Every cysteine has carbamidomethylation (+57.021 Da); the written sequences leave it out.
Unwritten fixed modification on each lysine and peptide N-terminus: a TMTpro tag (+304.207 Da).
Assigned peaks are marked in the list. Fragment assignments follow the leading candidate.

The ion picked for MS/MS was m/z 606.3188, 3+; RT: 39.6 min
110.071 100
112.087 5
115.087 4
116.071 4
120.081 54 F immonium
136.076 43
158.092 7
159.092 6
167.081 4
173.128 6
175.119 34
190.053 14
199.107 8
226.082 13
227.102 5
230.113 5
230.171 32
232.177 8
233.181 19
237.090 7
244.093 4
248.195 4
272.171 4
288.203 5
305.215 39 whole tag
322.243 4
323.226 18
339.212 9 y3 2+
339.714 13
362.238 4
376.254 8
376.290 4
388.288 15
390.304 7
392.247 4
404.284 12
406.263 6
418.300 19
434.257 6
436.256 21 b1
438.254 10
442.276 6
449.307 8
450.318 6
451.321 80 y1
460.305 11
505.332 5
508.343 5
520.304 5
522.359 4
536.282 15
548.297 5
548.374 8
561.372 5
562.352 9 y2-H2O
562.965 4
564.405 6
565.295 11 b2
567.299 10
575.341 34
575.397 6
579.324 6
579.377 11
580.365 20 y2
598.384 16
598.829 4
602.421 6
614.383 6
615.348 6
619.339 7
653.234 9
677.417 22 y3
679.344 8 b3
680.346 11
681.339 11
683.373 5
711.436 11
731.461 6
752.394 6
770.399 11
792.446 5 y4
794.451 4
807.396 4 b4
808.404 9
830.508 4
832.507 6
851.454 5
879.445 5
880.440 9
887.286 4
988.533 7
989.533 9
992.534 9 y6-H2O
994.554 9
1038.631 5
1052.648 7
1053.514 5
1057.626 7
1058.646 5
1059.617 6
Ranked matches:
1) MENQAFDPEK | firm
Error: +1.3 ppm | Bonds covered: 8 of 9 | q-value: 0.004 | Source protein: Translocating chain-associated membrane protein 2 (TRAM2, Q15035) | Location: 274-283 | Taxon: Homo sapiens | Order not fixed by the main ion series: A5-F6

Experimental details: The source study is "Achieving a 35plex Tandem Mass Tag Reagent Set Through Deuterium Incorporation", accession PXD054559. The sample material stems from Homo sapiens. Conditions of this sample: material: cells. Peptides were generated by digestion with trypsin. Fragmentation method: HCD.